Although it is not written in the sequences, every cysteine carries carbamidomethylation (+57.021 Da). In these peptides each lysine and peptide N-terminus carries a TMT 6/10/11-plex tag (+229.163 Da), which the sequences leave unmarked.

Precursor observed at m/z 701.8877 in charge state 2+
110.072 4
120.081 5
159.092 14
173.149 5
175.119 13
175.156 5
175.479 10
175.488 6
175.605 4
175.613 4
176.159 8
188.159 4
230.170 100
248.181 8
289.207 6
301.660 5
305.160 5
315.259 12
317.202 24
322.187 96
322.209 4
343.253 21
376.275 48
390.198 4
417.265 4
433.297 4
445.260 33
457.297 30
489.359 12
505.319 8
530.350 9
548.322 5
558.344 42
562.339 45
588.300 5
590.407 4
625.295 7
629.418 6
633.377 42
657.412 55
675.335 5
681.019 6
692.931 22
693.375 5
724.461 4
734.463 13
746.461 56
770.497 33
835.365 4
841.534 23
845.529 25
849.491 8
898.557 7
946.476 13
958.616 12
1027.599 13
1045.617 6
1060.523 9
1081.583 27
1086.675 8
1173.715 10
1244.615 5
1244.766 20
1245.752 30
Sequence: LNPGLNQDFR
Certainty: 0.99
Modified residues: only the fixed ones
Intensity explained: 32%
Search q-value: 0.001
Order taken from the database: P3-L5, N6-D8
Assigned peaks: immonium F (120.081), y1 (175.119), tag ion (230.170), y2-NH3 (305.160), a1 (315.259), y2 (322.187), b1 (343.253), b2 (457.297), int. PGLNQD (625.295), parent-NH3^2 (693.375), b5 (724.461), y8 (946.476), y9 (1060.523), b8 (1081.583)
Looks chimeric with: SQLVLAGEK/2 at m/z 701.94, with y1 (376.275), b2 (445.260), y2 (505.319), b3 (558.344), y3 (562.339), y4 (633.377), b4 (657.412), y5 (746.461), b5 (770.497), b6 (841.534), y6 (845.529), b7 (898.557), y7 (958.616), b8 (1027.599), y8 (1086.675)

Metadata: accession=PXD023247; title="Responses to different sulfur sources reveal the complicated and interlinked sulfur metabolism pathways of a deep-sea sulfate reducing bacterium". The sample material stems from Oceanidesulfovibrio marinus. Sample details: run type: fraction series; strain: CS1; material: cells. Cleavage enzyme: trypsin. Measured on Q Exactive Plus (HCD).